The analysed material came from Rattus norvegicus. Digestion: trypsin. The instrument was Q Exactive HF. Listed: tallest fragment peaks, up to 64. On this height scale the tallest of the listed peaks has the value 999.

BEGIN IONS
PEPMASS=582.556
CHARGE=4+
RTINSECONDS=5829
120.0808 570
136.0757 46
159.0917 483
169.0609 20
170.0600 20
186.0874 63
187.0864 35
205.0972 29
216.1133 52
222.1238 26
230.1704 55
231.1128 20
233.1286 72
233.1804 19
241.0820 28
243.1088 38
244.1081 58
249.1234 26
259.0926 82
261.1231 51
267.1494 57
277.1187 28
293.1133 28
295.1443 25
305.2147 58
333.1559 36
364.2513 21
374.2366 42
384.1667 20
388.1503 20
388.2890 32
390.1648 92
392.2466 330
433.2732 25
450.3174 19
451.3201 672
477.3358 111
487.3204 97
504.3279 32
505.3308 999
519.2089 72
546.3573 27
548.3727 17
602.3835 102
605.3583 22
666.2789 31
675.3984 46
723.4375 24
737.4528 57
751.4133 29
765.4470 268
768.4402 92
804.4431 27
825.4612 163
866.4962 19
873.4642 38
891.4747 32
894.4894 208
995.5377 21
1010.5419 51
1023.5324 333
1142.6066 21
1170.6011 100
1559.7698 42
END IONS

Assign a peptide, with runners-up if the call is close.
[+304.2071]-SIPYEEFFGQGWMK[+304.2071] - 99%

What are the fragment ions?
120.0808 -> immonium F | 136.0757 -> immonium Y | 159.0917 -> immonium W | 186.0874 -> int GQ | 205.0972 -> int FG | 216.1133 -> int GW-28 | 233.1286 -> int PY-28 | 241.0820 -> int EE-18 | 243.1088 -> int GQG | 244.1081 -> int GW | 249.1234 -> int EF-28 | 259.0926 -> int EE | 261.1231 -> int PY | 267.1494 -> int FF-28 | 277.1187 -> int EF | 293.1133 -> int YE | 295.1443 -> int FF | 305.2147 -> cleaved tag | 333.1559 -> int FGQ | 364.2513 -> a1 | 390.1648 -> int PYE | 392.2466 -> b1 | 451.3201 -> y1 | 477.3358 -> a2 | 487.3204 -> b2-18 | 505.3308 -> b2 | 519.2089 -> int PYEE | 602.3835 -> b3 | 666.2789 -> int PYEEF | 737.4528 -> a4 | 751.4133 -> y3-17 | 765.4470 -> b4 | 768.4402 -> y3 | 825.4612 -> y4 | 866.4962 -> a5 | 894.4894 -> b5 | 995.5377 -> a6 | 1010.5419 -> y6 | 1023.5324 -> b6 | 1142.6066 -> a7 | 1170.6011 -> b7 | 1559.7698 -> b11

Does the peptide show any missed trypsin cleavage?
Count: 0.

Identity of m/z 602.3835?
The ion observed at m/z 602.3835 is b3. It represents the first 3 residues (SIP), charge 1+.